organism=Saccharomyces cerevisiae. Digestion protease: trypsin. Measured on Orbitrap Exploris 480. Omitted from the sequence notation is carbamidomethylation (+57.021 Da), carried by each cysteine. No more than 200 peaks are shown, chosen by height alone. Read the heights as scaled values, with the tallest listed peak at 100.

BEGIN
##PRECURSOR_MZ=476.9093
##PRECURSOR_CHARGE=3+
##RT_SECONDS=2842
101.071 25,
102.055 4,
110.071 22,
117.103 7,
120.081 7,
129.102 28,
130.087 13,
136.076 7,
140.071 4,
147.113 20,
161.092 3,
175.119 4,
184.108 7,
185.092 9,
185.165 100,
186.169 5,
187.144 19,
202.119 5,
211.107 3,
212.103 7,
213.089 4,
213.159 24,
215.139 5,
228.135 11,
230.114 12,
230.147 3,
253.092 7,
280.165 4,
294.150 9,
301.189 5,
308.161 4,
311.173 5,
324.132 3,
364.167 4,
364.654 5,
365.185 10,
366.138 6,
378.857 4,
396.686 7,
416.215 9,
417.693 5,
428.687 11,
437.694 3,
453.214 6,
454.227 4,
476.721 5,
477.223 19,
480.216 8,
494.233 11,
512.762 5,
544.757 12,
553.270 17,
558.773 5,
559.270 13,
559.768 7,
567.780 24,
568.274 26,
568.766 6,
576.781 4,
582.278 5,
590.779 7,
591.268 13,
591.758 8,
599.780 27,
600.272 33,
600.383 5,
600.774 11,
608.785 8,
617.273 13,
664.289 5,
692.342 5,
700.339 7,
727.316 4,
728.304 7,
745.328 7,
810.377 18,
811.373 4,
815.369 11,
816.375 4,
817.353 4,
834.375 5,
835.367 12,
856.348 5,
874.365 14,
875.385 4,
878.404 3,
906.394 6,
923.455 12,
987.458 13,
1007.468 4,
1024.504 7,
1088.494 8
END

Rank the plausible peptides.
LVQTLEQHDAM[Oxidation]K, high, 99%

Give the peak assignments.
  185.165 a2
  600.272 y10-NH3++
  129.102 y1-H2O
  599.780 y10-H2O++
  101.071 Imm-Q
  213.159 b2
  110.071 Imm-H
  147.113 y1
  187.144 internal TL-CO
  810.377 y7-CH4SO
  553.270 y5-CH4SO
  874.365 y7
  987.458 y8
  617.273 y5
  130.087 y1-NH3
  230.114 internal QT
  923.455 y8-CH4SO
  544.757 y9++
  494.233 y8++
  600.774 y10-NH3++ iso1
  428.687 y7-H2O++
  228.135 internal VQ
  365.185 y3
  294.150 y2
  416.215 y4-CH4SO
  480.216 y4
  608.785 y10++
  1088.494 y9
  212.103 internal QT-H2O
  253.092 internal HD
  1024.504 y9-CH4SO
  745.328 y6
  728.304 y6-NH3
  186.169 a2 iso1
  215.139 internal TL
  301.189 y3-CH4SO
  202.119 internal QT-CO
  364.654 y6-NH3++
  102.055 Imm-E
  727.316 y6-H2O
  364.167 y6-H2O++
  437.694 y7++
  324.132 internal HDA

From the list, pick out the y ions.
y1, y2, y3, y4, y5, y6, y7, y8, y9 and y10.

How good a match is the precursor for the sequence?
Theory gives m/z 476.9099; the error is then -1.3 ppm.

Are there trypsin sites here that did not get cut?
The peptide contains none.

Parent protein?
ATP synthase subunit alpha, mitochondrial (ATP1, P07251), residues 253 to 264.